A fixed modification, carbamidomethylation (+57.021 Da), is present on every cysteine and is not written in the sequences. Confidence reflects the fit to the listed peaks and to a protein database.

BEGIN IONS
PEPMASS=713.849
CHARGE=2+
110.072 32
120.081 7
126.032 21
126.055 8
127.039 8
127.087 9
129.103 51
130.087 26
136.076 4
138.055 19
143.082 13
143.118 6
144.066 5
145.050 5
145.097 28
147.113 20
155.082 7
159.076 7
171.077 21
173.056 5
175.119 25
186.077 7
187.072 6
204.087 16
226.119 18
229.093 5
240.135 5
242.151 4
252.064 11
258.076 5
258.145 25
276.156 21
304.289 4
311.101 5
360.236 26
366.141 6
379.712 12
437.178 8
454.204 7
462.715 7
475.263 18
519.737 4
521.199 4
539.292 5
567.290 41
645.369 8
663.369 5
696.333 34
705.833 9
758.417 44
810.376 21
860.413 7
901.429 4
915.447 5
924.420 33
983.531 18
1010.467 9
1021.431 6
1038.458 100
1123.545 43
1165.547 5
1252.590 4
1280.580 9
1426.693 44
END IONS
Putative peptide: (-17.03)-QRDAIENNNIEK
Confidence: 99%
Explained intensity: 48%; Bond coverage: 8 of 11; Neutral mass: 1425.683 Da
Identified fragments:
* 1038.458 = b9
* 129.103 = y1-H2O
* 1426.693 = p
* 567.290 = b5
* 696.333 = b6
* 924.420 = b8
* 130.087 = y1-NH3
* 258.145 = y2-H2O
* 810.376 = b7
* 276.156 = y2
* 147.113 = y1
* 1280.580 = b11
* 1010.467 = a9
* 437.178 = b4-NH3
* 462.715 = b8++
* 454.204 = b4
* 860.413 = y7
* 366.141 = b3-NH3
* 1021.431 = b9-NH3
* 539.292 = a5
* 1252.590 = a11
* 519.737 = b9++

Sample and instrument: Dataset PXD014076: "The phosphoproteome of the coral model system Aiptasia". The sample was prepared from Exaiptasia diaphana. Recorded for this sample: material: whole anemones; extract: TiO2 phosphopeptide enrichment after high pH fractionation. Protease used: trypsin. Peaks come from MaxQuant's processed lists, in which most multiply charged fragments are given as 1+.